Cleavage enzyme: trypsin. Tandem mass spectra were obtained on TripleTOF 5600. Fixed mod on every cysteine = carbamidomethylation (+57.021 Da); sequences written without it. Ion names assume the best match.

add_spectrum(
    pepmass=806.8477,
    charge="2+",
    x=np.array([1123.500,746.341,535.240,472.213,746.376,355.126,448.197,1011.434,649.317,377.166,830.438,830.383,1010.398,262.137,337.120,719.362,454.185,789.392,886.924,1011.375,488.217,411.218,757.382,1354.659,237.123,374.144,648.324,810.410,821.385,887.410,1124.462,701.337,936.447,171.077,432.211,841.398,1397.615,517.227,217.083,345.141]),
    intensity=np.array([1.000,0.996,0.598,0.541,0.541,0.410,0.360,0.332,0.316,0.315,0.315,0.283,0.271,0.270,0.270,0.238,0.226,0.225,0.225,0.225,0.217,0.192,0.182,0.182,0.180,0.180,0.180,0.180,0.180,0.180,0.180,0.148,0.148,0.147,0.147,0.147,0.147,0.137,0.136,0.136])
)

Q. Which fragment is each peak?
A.
y(10) 1123.50
y(5) 535.24
b(5)-H2O 472.21
y(4) 448.20
y(3) 377.17
y(9) 1010.40
y(2) 262.14
y(6) 648.32
y(5)-H2O 517.23
b(2) 217.08

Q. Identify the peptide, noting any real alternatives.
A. ESSSVLSCDISADDK
Conf.: confident

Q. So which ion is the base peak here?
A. The peak at m/z 1123.500 is y(10): the last 10 residues (LSCDISADDK), charge 1+.